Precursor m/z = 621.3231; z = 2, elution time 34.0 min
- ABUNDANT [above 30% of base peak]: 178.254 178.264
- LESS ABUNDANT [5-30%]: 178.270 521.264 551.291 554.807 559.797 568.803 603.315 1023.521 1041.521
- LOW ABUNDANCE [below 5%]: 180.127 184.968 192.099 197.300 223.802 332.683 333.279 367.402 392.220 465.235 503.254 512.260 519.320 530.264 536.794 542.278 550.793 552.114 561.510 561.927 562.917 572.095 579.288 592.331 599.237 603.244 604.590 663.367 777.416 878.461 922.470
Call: SLYTNAKGSTIS
How sure: firm
Other possibilities: none in contention
Modifications: none; Formula: C53H88N14O20; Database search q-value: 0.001; Protein: Protein max (MAX, P61244); Measured neutral mass: 1240.632 Da; Order taken from the database: S1-L2, K7-S9
Interpreted peaks: [(465.235, "b4"), (503.254, "b10-H2O++"), (512.260, "b10++"), (521.264, "y10++"), (559.797, "b11-H2O++"), (568.803, "b11++"), (579.288, "b5"), (592.331, "y6"), (663.367, "y7"), (777.416, "y8"), (878.461, "y9"), (922.470, "b9"), (1023.521, "b10"), (1041.521, "y10")]

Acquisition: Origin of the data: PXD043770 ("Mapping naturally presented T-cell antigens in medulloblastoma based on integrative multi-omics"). The specimen is from Homo sapiens. Sample details: material: brain tumor tissue; clinical group: medulloblastoma; extract: HLA class I immunoprecipitation (W6/32). The peptides were analyzed without enzymatic digestion. Fragmentation by CID; spectra measured on Orbitrap Fusion Lumos.